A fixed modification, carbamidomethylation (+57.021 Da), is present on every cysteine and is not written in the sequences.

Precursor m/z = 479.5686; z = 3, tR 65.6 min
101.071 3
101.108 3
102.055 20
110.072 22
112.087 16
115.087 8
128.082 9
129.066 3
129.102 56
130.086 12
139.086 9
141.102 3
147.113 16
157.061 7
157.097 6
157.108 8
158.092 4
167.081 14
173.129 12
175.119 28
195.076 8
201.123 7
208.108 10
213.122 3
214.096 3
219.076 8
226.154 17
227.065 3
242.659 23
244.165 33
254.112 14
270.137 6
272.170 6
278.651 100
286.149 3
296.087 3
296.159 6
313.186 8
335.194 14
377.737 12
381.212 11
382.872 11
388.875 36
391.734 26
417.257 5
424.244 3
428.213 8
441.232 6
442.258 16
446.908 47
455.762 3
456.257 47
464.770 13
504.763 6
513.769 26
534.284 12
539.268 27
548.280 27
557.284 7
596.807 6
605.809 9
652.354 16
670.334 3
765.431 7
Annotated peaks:
- y1, 147.113
- y2, 244.165
- b2++, 157.108
- b5++, 278.651
- b6++, 335.194
- b7++, 391.734
- b8++, 456.257
- b9++, 513.769
- y1-H2O, 129.102
- y1-NH3, 130.086
- y2-H2O, 226.154
- y3-H3PO4, 313.186
- y3-H3PO4++, 157.097
- y4-H3PO4, 428.213
- y6-H3PO4, 670.334
- b4-NH3, 424.244
- b5-NH3, 539.268
- b5-NH3++, 270.137
- b6-NH3, 652.354
- b7-NH3, 765.431
- b9-H2O++, 504.763
- b10-H3PO4++, 548.280
- b11-H3PO4++, 596.807
- precursor-H3PO4+++, 446.908
- int(AG-CO), 101.071
- int(AG), 129.066
- K immonium, 101.108
- E immonium, 102.055
- R-NH3 immonium, 112.087
Best match: RRAGDLLEDS(ph)PK
Probability correct: 99%
Molecular formula: C56H98N19O23P | Theoretical neutral mass: 1435.6821 Da | Bond coverage: 8 of 11 | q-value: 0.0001 | Protein match: Hepatoma-derived growth factor (HDGF, P51858) | Observed mass: 1435.684 Da | Stretches of unproven order: A3-D5

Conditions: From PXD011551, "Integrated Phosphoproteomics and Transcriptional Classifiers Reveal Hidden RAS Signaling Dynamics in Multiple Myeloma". The sample analysed here came from Homo sapiens. Experimental condition: health: multiple myeloma; strain: AMO-1; extract: phosphopeptide enrichment (Fe3+-IMAC). The protease used was trypsin. Instrument and fragmentation method: Q Exactive Plus, HCD.